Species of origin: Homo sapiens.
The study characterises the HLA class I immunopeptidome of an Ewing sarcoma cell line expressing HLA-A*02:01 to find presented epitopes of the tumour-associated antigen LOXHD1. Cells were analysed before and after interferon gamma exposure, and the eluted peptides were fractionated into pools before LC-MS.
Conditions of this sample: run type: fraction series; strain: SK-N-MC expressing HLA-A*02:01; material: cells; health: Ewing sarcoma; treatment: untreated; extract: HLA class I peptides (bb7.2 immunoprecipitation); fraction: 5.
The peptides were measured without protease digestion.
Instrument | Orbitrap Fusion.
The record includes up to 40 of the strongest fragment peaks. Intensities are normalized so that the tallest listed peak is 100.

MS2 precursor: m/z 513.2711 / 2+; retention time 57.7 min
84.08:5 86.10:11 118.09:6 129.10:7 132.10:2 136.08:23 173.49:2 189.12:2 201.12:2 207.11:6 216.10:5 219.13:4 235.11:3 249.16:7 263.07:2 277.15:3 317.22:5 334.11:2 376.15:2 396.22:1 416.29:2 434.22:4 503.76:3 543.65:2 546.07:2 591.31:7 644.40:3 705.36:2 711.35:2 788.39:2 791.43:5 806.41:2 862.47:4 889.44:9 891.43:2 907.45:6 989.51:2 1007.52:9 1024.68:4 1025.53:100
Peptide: YAM(ox)DIVKGL (prob. 99%)
Elemental formula: C46H76N10O14S; Precursor error: +1.3 ppm; Intensity explained: 65%; Bond coverage: 7 of 8; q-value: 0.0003
Explained peaks: [(84.08, "immonium K-NH3"), (86.10, "immonium L/I"), (132.10, "y1"), (136.08, "immonium Y"), (189.12, "y2"), (207.11, "a2"), (235.11, "b2"), (317.22, "y3"), (334.11, "internal AM(ox)D"), (376.15, "internal M(ox)DI"), (396.22, "y7++"), (416.29, "y4"), (644.40, "y6"), (791.43, "y7"), (862.47, "y8"), (1025.53, "precursor")]